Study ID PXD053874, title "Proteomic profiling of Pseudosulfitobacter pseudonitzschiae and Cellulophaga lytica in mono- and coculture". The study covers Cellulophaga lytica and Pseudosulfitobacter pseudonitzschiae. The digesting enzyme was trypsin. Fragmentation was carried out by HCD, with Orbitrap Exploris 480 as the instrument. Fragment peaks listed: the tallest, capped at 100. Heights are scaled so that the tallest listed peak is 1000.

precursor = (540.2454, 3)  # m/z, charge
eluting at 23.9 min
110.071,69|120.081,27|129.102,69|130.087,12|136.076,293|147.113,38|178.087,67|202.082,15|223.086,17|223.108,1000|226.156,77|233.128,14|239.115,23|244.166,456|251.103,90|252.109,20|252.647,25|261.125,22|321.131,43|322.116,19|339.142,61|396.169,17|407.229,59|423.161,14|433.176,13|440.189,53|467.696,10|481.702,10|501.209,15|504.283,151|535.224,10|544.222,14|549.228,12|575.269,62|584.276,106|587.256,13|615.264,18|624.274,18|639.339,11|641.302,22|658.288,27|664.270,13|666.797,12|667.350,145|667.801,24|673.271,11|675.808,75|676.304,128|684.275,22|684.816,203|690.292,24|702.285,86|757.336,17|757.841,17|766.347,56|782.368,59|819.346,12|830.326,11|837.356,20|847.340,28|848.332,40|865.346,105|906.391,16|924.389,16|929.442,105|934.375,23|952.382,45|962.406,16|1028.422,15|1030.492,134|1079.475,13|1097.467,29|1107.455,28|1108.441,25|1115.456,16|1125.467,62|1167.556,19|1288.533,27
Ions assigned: 147.11 -> y1, 244.17 -> y2, 407.23 -> y3, 504.28 -> y4, 252.65 -> y4++, 667.35 -> y5, 782.37 -> y6, 929.44 -> y7, 1030.49 -> y8, 1167.56 -> y9, 584.28 -> y9++, 641.30 -> y10++, 684.82 -> y11++, 766.35 -> y12++, 251.10 -> b2, 690.29 -> b6, 837.36 -> b7, 952.38 -> b8, 1115.46 -> b9, 129.10 -> y1-H2O, 130.09 -> y1-NH3, 226.16 -> y2-H2O, 575.27 -> y9-H2O++, 675.81 -> y11-H2O++, 676.30 -> y11-NH3++, 757.34 -> y12-H2O++, 757.84 -> y12-NH3++, 819.35 -> b7-H2O, 934.38 -> b8-H2O, 467.70 -> b8-H2O++, 549.23 -> b9-H2O++, 223.11 -> a2, 924.39 -> a8, 202.08 -> int(SN), 233.13 -> int(YP-CO), 239.12 -> int(HT), 252.11 -> int(NH), 261.13 -> int(YP), 321.13 -> int(SNH-H2O), 339.14 -> int(SNH), 440.19 -> int(SNHT), 501.21 -> int(HTFD), 110.07 -> imm. H, 120.08 -> imm. F, 136.08 -> imm. Y
Assignment: SYSNHTFDYPYPK
ID confidence: 0.99
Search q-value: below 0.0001
Species: Cellulophaga lytica
Measured neutral mass: 1617.714 Da